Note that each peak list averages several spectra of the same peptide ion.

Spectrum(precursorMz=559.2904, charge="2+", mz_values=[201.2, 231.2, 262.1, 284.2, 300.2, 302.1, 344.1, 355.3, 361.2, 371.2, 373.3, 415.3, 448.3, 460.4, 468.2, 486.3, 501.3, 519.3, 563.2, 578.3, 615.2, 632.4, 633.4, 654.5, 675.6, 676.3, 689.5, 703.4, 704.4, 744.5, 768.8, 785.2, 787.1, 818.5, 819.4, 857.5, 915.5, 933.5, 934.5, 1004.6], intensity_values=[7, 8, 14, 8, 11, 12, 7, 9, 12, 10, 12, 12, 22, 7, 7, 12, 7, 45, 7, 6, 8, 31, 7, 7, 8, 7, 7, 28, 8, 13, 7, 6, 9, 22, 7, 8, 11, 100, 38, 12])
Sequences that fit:
- ALDDAIASVDK (99%)
Theoretical neutral mass: 1116.5663 Da | Share of listed intensity explained: 69% | Source protein: Flagellin (fliC, P04949) | Order not fixed by the main ion series: A1-L2, D10-K11
Peaks accounted for:
262.1 y2 +DK
361.2 y3 +V
448.3 y4 +S
519.3 y5 +A
632.4 y6 +I
703.4 y7 +A
818.5 y8 +D
933.5 y9 +D
300.2 b3 +ALD
415.3 b4 +D
486.3 b5 +A
344.1 y3-NH3
501.3 y5-H2O
915.5 y9-H2O
468.2 b5-H2O
633.4 y6 isotope
704.4 y7 isotope
819.4 y8 isotope
934.5 y9 isotope

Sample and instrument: Organism: Escherichia coli. Tandem mass spectra were obtained by HCD. Fragments were measured at unit resolution, so match them within 0.5 m/z.